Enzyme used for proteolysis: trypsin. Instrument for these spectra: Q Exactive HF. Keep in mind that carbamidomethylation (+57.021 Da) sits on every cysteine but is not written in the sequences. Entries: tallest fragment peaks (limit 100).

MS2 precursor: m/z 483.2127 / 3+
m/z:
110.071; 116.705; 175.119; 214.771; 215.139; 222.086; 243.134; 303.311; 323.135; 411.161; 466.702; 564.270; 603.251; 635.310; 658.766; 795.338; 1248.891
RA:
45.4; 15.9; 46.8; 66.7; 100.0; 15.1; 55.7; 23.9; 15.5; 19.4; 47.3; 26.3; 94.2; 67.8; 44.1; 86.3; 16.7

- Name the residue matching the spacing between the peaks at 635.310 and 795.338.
  Taking the difference yields 160.028, in agreement with cysteine (C) with carbamidomethylation, residue mass 160.031.

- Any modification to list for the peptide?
  No, none.

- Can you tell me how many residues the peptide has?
  Length: 13 residues.

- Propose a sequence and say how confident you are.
  LESGEHCASTSNR (0.99)

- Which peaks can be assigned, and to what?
  110.071 [imm. H] | 175.119 [y1] | 215.139 [a2] | 243.134 [b2] | 411.161 [int. SGEH] | 466.702 [y8^2+] | 564.270 [y5] | 603.251 [y11^2+] | 635.310 [y6] | 658.766 [y12-H2O^2+] | 795.338 [y7]